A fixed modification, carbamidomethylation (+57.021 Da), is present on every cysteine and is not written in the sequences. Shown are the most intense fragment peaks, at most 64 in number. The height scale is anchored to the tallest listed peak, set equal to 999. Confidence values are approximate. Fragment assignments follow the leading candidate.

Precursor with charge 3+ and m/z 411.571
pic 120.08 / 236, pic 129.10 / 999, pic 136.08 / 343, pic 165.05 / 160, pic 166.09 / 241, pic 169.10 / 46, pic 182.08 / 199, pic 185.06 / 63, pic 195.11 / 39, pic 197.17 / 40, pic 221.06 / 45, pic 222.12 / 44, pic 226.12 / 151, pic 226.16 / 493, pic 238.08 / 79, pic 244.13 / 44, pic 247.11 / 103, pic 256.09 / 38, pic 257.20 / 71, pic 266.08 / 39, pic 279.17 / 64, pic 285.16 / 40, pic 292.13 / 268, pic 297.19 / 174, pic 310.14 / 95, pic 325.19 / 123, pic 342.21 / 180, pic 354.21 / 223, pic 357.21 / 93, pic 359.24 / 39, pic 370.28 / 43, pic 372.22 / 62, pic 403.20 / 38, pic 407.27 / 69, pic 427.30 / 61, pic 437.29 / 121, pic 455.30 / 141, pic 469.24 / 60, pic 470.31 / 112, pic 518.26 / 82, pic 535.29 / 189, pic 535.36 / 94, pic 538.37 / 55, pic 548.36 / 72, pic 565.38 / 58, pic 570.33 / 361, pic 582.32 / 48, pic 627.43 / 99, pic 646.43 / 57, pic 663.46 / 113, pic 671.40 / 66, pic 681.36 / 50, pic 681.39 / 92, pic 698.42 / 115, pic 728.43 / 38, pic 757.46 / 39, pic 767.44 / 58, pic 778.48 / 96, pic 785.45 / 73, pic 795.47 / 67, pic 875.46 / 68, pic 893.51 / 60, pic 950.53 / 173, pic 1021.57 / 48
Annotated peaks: 136.08 = imm(Y), 169.10 = b2-NH3, 182.08 = y1, 226.12 = b3-NH3, 292.13 = y2-H2O, 310.14 = y2, 325.19 = b4-NH3, 342.21 = b4, 354.21 = internal PKQ, 357.21 = internal KID, 469.24 = internal DPKQ, 470.31 = b5, 518.26 = y4-NH3, 535.29 = y4, 565.38 = b6-H2O, 681.39 = b7-NH3, 698.42 = b7, 795.47 = b8
Candidate sequences:
* KGGVKIDPKQY | 99%
PTMs: none
Formula: C56H93N15O16
Monoisotopic mass: 1231.6925 Da
Explained intensity: 32%
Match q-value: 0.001
Protein match: Glutamate dehydrogenase (gdh-1, Q23621)
Position in protein: 161-171
Cleavage: one end was not made by the enzyme
Order taken from the database: K1-V4, I6-D7

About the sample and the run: The sample analysed here came from Caenorhabditis elegans. Sample details: strain: syp-4::ha(ie29); gfp::cosa-1(meIs8); genotype: HA-tagged SYP-4, GFP-tagged COSA-1; material: meiotic nuclei from germline; time: young adult (48 hours after L1); medium: peptone-enriched nematode growth medium with E. coli OP50; treatment: bait: anti-HA antibody (SYP-4::HA); extract: anti-HA immunoprecipitation, in-gel digestion. For digestion, chymotrypsin was used.